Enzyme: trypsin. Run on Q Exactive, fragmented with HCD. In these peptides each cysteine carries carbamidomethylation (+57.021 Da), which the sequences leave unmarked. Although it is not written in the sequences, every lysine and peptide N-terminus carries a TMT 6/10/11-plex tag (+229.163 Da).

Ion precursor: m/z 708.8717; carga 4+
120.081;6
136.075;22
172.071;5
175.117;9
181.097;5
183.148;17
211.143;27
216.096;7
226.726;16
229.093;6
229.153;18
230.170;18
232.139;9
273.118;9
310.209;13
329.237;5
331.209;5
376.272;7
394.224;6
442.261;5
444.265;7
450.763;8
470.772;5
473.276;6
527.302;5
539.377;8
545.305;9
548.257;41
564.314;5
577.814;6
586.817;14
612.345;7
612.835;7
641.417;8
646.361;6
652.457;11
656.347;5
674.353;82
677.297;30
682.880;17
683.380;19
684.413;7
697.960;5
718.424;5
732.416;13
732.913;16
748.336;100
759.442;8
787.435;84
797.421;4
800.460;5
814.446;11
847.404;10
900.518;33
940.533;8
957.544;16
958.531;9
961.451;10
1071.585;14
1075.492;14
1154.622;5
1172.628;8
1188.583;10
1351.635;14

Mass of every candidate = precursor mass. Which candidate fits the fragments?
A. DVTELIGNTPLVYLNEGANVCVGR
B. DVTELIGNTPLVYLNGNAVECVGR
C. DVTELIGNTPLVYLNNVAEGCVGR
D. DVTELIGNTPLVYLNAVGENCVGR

Chosen: C (DVTELIGNTPLVYLNNVAEGCVGR). A count of matched b and y ions gives 15 for A, 15 for B, 19 for C and 15 for D.

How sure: very high
Peak identities: 136.075 immonium Y; 172.071 GN internal; 175.117 y1; 183.148 PL-28 internal; 211.143 PL internal; 216.096 NT internal; 229.093 NN internal; 230.170 cleaved tag; 232.139 y2; 273.118 GNT internal; 310.209 PLV internal; 331.209 y3; 444.265 b2; 473.276 PLVY internal; 527.302 b3-18; 545.305 b3; 548.257 y5; 646.361 a4; 656.347 b4-18; 674.353 b4; 677.297 y6; 748.336 y7; 759.442 a5; 787.435 b5; 847.404 y8; 900.518 b6; 957.544 b7; 958.531 b7 iso1; 961.451 y9; 1071.585 b8; 1075.492 y10; 1154.622 b9-18; 1172.628 b9; 1188.583 y11; 1351.635 y12